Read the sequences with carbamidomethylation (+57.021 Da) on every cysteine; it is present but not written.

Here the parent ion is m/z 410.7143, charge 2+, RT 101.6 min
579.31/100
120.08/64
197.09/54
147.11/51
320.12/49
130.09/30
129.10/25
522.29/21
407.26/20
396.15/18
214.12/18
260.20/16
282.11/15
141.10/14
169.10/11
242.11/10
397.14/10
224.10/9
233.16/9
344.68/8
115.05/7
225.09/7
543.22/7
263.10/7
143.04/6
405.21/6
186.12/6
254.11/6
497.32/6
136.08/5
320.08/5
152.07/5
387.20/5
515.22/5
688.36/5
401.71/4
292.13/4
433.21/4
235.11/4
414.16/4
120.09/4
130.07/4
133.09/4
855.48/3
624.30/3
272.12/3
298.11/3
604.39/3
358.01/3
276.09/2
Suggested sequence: [Formyl]-NVGDFIK
Probability correct: 0.30
Precursor neutral mass: 819.414 Da
Matched peaks: [(579.31, "y5"), (120.08, "imm. F"), (147.11, "y1"), (320.12, "internal GDF"), (130.09, "y1-NH3"), (129.10, "y1-H2O"), (522.29, "y4"), (407.26, "y3"), (396.15, "b4-H2O"), (214.12, "a2"), (260.20, "y2"), (282.11, "b3-NH3"), (242.11, "b2"), (397.14, "b4-NH3"), (224.10, "b2-H2O"), (115.05, "a1"), (225.09, "b2-NH3"), (543.22, "b5-H2O"), (263.10, "internal DF"), (143.04, "b1"), (401.71, "precursor-H2O++"), (433.21, "internal GDFI"), (235.11, "internal DF-CO"), (414.16, "b4"), (272.12, "internal VGD")]

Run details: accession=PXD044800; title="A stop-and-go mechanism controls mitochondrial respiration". The sample was taken from Saccharomyces cerevisiae. Mitochondria solubilised in digitonin for blue-native PAGE slices, or in Laemmli buffer for SDS-PAGE sections; in-gel tryptic digestion; nano-LC C18 reversed phase; Orbitrap Exploris 480, positive mode, data-dependent HCD MS/MS, label-free. Experimental condition: material: mitochondria. Proteins were cut into peptides with trypsin. Acquired on Orbitrap Exploris 480.